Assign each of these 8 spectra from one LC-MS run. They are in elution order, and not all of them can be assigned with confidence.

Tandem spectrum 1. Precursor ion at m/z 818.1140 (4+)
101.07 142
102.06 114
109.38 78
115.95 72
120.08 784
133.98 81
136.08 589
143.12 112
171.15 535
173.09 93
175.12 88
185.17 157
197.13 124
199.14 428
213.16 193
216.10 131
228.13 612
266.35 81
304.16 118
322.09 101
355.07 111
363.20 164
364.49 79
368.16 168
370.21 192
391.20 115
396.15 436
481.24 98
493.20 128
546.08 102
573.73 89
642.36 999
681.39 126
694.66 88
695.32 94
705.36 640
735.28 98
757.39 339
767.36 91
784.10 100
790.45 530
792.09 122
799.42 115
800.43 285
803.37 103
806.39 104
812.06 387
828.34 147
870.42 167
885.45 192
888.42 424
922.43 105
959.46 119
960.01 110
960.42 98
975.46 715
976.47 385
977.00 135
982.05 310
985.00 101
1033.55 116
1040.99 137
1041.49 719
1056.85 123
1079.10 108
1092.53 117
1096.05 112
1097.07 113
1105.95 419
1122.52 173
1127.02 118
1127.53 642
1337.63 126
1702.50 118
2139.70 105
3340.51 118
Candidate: AGVYPEKDQAENEDGAQENTFSMDPQLER as its M+1 isotope
Est. probability: 75%
Other contenders: AGVYPEKDQAEN[+0.9840]EDGAQENTFSMDPQLER (10%)
Either deamidation, or the instrument picked a heavier isotope.
Neutral mass: 3268.427 Da (M+1 peak)
What each peak is, taking the likeliest candidate: 101.07 = a2+, 102.06 = immonium E, 120.08 = immonium F, 136.08 = immonium Y, 175.12 = y1+, 228.13 = b3+, 304.16 = y2+, 363.20 = a4+, 391.20 = b4+, 642.36 = y5+, 757.39 = y6+, 870.42 = y7-H2O+, 888.42 = y7+, 975.46 = y8+, 1041.49 = b10-H2O+, 1122.52 = y9+, 1337.63 = y11+

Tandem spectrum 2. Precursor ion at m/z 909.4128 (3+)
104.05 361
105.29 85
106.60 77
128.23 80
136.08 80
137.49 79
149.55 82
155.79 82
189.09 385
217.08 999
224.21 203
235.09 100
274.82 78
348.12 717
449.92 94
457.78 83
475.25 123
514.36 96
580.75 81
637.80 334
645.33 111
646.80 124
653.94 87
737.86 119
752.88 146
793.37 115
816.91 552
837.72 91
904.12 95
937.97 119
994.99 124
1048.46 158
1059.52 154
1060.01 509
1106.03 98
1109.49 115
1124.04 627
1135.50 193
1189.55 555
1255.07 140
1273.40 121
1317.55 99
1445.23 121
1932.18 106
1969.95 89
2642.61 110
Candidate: SEMMEEDLQGASQVKEETDIAEQK as its M+1 isotope
Est. probability: 90%
Calculated monoisotopic mass: 2724.2106 Da | Cleavages seen: 9 of 23 | Protein match: CREB-binding protein (CREBBP, Q92793) | Protein's organism: Homo sapiens | Neutral mass: 2725.217 Da (M+1 peak)
What each peak is: 104.05 = immonium M, 189.09 = a2+, 217.08 = b2+, 348.12 = b3+, 475.25 = y4+, 645.33 = y11++, 752.88 = y13++, 793.37 = y21+++, 816.91 = y15++, 994.99 = y18++, 1059.52 = y19++, 1060.01 = y19++ iso1, 1124.04 = y20++, 1189.55 = y21++, 1255.07 = y22++

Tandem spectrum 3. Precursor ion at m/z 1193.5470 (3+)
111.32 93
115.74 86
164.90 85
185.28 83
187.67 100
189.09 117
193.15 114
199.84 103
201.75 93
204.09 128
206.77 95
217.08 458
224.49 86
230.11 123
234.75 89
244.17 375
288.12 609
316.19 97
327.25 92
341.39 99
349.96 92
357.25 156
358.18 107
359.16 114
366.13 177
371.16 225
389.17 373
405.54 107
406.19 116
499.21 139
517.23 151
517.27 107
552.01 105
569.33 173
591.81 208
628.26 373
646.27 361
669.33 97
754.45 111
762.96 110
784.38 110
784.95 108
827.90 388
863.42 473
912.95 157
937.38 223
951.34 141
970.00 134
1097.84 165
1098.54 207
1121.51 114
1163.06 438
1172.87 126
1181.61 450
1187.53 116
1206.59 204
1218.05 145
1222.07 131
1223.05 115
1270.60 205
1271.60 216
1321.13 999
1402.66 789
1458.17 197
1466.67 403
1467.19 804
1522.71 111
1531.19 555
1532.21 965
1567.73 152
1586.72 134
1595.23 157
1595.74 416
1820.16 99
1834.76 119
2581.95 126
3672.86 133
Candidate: SEATQEQYTESEEQLVASEEQPSQDGKPDLPK as its M+1 isotope
Est. probability: 90%
Calculated monoisotopic mass: 3576.6227 Da | Cleavages seen: 17 of 31 | Protein match: Histone acetyltransferase KAT6A (KAT6A, Q92794) | Protein's organism: Homo sapiens | Neutral mass: 3577.619 Da (M+1 peak)
What each peak is: 189.09 = a2+, 217.08 = b2+, 230.11 = int(TQ), 244.17 = y2+, 288.12 = b3+, 357.25 = y3+, 359.16 = int(TQE), 371.16 = b4-H2O+, 389.17 = b4+, 499.21 = b5-H2O+, 517.23 = b5+, 569.33 = y5+, 628.26 = b6-H2O+, 646.27 = b6+, 754.45 = y7+, 784.38 = y14++, 827.90 = y15++, 863.42 = y16++, 912.95 = y17++, 937.38 = b8+, 1181.61 = y11+, 1187.53 = prec-NH3+++, 1270.60 = y23++, 1321.13 = y24++, 1402.66 = y25++, 1458.17 = y26-NH3++, 1522.71 = y27-NH3++, 1531.19 = y27++, 1586.72 = y28-NH3++, 1595.23 = y28++, 1595.74 = y28++ iso1

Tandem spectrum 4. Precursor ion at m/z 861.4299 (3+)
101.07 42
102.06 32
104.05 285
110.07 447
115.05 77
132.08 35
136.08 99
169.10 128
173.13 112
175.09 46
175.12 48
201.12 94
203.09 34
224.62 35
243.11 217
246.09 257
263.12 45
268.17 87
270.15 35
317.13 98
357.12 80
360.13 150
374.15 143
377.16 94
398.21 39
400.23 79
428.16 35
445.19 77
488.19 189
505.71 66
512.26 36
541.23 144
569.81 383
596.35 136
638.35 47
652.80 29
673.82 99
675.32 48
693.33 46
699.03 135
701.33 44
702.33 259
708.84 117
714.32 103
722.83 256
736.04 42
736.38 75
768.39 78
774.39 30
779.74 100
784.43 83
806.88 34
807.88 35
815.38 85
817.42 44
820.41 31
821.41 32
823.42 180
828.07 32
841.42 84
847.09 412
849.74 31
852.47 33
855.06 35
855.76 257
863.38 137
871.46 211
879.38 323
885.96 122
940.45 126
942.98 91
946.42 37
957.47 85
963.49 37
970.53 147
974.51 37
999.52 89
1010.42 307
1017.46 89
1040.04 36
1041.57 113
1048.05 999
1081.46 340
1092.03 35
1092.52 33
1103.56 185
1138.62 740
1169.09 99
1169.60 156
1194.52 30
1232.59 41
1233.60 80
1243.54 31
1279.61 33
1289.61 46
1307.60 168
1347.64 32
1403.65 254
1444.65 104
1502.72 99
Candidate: [+43.0058]-AMNQPLNHMNLHPAVSSTPVPQR
Est. probability: 99%
Calculated monoisotopic mass: 2581.2642 Da | Cleavages seen: 18 of 22 | Protein match: WW domain-containing transcription regulator protein 1 (WWTR1, Q9GZV5) | Protein's organism: Homo sapiens | Neutral mass: 2581.268 Da
What each peak is: 101.07 = immonium Q, 104.05 = immonium M, 110.07 = immonium H, 115.05 = b1+, 169.10 = int(PA), 175.12 = y1+, 243.11 = int(NQ), 246.09 = b2+, 268.17 = int(PAV), 360.13 = b3+, 374.15 = int(MNQ), 400.23 = y3+, 488.19 = b4+, 569.81 = y11++, 596.35 = y5+, 638.35 = y12++, 714.32 = b12-NH3++, 722.83 = b12++, 779.74 = y21+++, 784.43 = y7+, 806.88 = b14++, 817.42 = y15++, 823.42 = y22+++, 855.76 = prec-NH3+++, 871.46 = y8+, 885.96 = y16++, 942.98 = y17++, 970.53 = y9+, 999.52 = y18++, 1041.57 = y10+, 1048.05 = y19++, 1092.03 = b20++, 1103.56 = y20-NH3++, 1138.62 = y11+, 1169.09 = y21++, 1169.60 = y21++ iso1, 1194.52 = b10+, 1307.60 = b11+, 1444.65 = b12+

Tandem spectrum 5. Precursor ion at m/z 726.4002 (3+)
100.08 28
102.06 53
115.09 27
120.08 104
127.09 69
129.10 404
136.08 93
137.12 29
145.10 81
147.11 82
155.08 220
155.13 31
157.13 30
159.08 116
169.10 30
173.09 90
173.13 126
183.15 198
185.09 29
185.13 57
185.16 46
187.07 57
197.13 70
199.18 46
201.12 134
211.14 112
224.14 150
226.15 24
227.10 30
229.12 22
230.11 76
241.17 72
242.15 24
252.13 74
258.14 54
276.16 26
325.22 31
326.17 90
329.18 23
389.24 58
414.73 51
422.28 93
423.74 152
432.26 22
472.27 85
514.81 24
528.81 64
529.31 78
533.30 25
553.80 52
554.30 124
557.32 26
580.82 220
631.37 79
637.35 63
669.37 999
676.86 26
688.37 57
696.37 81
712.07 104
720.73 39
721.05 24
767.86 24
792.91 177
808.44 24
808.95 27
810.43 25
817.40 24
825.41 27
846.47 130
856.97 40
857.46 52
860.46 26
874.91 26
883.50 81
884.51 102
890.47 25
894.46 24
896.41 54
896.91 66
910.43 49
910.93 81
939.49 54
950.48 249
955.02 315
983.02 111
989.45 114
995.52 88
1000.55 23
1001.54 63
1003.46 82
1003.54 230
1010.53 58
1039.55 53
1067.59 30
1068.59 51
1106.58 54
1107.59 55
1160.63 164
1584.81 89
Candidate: [+43.0058]-KPPVKPPTEPIGFDLEIEK
Est. probability: 98%
Calculated monoisotopic mass: 2176.1780 Da | Cleavages seen: 10 of 18 | Protein match: Targeting protein for Xklp2 (TPX2, Q9ULW0) | Protein's organism: Homo sapiens | Neutral mass: 2176.179 Da
What each peak is: 102.06 = immonium E, 120.08 = immonium F, 129.10 = y1-H2O+, 147.11 = y1+, 224.14 = b4-H2O++, 241.17 = a2+, 252.13 = b2-NH3+, 258.14 = y2-H2O+, 276.16 = y2+, 325.22 = int(PVK), 389.24 = y3+, 422.28 = int(PPVK), 580.82 = y10++, 631.37 = y5+, 669.37 = y18+++, 720.73 = prec-NH3+++, 792.91 = y14++, 856.97 = y15++, 857.46 = y15++ iso1, 950.48 = y8+, 955.02 = y17++, 1000.55 = b9-NH3+, 1003.54 = y18++, 1160.63 = y10+, 1584.81 = y14+
Likely co-fragmented peptide: ATSSGRLPLPSPALEYTLGSR, charge 3, m/z 725.06; its peaks: 173.09 = b2+, 432.26 = y4+, 533.30 = y5+, 696.37 = y6+, 825.41 = y7+, 883.50 = b9+, 1067.59 = b11+, 1106.58 = y10+

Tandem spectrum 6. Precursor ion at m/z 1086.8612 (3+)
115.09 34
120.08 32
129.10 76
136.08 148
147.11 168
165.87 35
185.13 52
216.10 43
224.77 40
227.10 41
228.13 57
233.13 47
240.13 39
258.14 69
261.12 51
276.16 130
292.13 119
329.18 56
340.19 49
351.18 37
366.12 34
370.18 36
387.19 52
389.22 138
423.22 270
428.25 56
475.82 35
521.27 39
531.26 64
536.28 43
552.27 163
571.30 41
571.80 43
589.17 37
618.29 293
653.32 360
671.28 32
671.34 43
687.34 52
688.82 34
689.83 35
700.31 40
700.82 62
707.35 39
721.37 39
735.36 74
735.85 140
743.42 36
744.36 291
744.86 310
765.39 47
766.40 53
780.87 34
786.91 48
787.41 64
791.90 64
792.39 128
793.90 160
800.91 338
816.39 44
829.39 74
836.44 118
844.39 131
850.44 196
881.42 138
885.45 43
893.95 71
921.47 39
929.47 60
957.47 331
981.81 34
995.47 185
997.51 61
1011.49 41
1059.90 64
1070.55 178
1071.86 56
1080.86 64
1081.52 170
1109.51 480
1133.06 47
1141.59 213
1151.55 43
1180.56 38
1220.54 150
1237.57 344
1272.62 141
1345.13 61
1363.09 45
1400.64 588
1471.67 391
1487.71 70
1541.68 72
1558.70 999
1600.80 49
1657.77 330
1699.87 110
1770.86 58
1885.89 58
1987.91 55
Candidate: PYKNDPEILAMTNLVSAYQNNDITEFEK as its M+1 isotope
Est. probability: 90%
Calculated monoisotopic mass: 3256.5598 Da | Cleavages seen: 24 of 27 | Protein match: COP9 signalosome complex subunit 2 (COPS2, P61201) | Protein's organism: Homo sapiens | Neutral mass: 3257.562 Da (M+1 peak)
What each peak is: 120.08 = immonium F, 129.10 = y1-H2O+, 136.08 = immonium Y, 147.11 = y1+, 185.13 = int(LA), 216.10 = int(TN), 227.10 = int(PE), 228.13 = int(NL), 233.13 = a2+, 258.14 = y2-H2O+, 261.12 = b2+, 276.16 = y2+, 292.13 = int(YQ), 329.18 = int(TNL), 340.19 = int(PEI), 389.22 = b3+, 423.22 = y3+, 428.25 = int(TNLV), 552.27 = y4+, 571.30 = b10++, 571.80 = b10++ iso1, 618.29 = b5+, 653.32 = y5+, 687.34 = b12++, 700.82 = y11++, 735.36 = b13-H2O++, 735.85 = b13-NH3++, 744.36 = b13++, 744.86 = b13++ iso1, 766.40 = y6+, 791.90 = b14-H2O++, 792.39 = b14-NH3++, 800.91 = b14++, 816.39 = a7+, 829.39 = y14++, 844.39 = b7+, 850.44 = b15++, 881.42 = y7+, 885.45 = b16-NH3++, 893.95 = b16++, 929.47 = b17++, 957.47 = b8+, 995.47 = y8+, 1070.55 = b9+, 1080.86 = prec-NH3+++, 1109.51 = y9+, 1141.59 = b10+, 1180.56 = b21-NH3++, 1220.54 = y10-NH3+, 1237.57 = y10+, 1272.62 = b11+, 1345.13 = b24-NH3++, 1400.64 = y11+, 1471.67 = y12+, 1487.71 = b13+, 1541.68 = y13-NH3+, 1558.70 = y13+, 1600.80 = b14+, 1657.77 = y14+, 1699.87 = b15+, 1770.86 = y15+

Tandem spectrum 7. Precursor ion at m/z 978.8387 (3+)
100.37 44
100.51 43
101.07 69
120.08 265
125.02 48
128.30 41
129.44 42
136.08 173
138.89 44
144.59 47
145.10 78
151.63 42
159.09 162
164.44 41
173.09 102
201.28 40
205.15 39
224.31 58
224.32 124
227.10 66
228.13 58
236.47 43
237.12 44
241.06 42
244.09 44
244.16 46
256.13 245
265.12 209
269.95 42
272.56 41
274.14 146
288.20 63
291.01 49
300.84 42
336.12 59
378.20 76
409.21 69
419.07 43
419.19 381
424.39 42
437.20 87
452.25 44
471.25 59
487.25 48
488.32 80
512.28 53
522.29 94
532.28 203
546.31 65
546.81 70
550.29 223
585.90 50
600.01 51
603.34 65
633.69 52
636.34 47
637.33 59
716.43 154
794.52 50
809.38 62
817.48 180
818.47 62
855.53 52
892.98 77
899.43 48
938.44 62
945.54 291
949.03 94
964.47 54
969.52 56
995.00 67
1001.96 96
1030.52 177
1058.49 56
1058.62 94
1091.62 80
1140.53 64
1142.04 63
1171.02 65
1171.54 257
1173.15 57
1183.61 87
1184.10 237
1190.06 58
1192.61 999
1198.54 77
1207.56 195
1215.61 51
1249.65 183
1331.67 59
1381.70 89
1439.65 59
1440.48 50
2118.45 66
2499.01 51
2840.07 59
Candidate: TATYLPEVAKEQDWDQIQTIDSLLR as its M+1 isotope
Est. probability: 85%
Calculated monoisotopic mass: 2932.4818 Da | Cleavages seen: 12 of 24 | Protein match: AMMECR1-like protein (AMMECR1L, Q6DCA0) | Protein's organism: Homo sapiens | Neutral mass: 2933.494 Da (M+1 peak)
What each peak is: 101.07 = immonium Q, 136.08 = immonium Y, 145.10 = a2+, 159.09 = immonium W, 173.09 = b2+, 227.10 = int(PE), 237.12 = int(TY-CO), 244.09 = int(QD), 256.13 = b3-H2O+, 265.12 = int(TY), 274.14 = b3+, 288.20 = y2+, 378.20 = int(TYL), 409.21 = a4+, 419.19 = b4-H2O+, 437.20 = b4+, 488.32 = y4+, 522.29 = a5+, 532.28 = b5-H2O+, 550.29 = b5+, 603.34 = y5+, 716.43 = y6+, 817.48 = y7+, 938.44 = b16++, 945.54 = y8+, 995.00 = b17++, 1058.62 = y9+, 1183.61 = y20-H2O++, 1184.10 = y20-NH3++, 1192.61 = y20++, 1331.67 = b12+

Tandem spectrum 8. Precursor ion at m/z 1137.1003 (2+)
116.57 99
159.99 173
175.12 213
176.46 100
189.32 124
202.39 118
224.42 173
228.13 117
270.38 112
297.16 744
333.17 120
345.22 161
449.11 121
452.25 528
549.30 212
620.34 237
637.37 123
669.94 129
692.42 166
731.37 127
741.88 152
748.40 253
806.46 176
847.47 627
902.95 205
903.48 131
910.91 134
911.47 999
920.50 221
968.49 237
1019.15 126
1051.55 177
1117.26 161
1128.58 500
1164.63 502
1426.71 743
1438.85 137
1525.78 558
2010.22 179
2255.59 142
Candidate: [-17.0265]-QLLNPAQVFDLMNGGPHLGLR
Est. probability: 99%
Calculated monoisotopic mass: 2272.1787 Da | Cleavages seen: 13 of 20 | Neutral mass: 2272.186 Da
What each peak is: 175.12 = y1+, 228.13 = int(LN), 297.16 = int(PAQ), 345.22 = y3+, 452.25 = b4+, 549.30 = b5+, 620.34 = b6+, 692.42 = y6+, 731.37 = b7-NH3+, 748.40 = b7+, 806.46 = y8+, 847.47 = b8+, 902.95 = y17-NH3++, 903.48 = y9-NH3+, 911.47 = y17++, 920.50 = y9+, 968.49 = y18++, 1051.55 = y10+, 1128.58 = prec-NH3++, 1164.63 = y11+, 1426.71 = y13+, 1525.78 = y14+

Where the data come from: Derived from Homo sapiens. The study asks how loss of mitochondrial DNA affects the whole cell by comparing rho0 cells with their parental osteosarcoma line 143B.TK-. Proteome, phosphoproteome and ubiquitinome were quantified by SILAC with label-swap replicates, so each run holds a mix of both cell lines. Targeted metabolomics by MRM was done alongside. Sample conditions: material: cells; strain: 143B.TK- and its rho0 derivative (mixed); method: SILAC labelling, Q Exactive; silac mix: rho0 cells versus parental 143B.TK- cells. The peptides result from digestion with trypsin. Acquired with HCD fragmentation.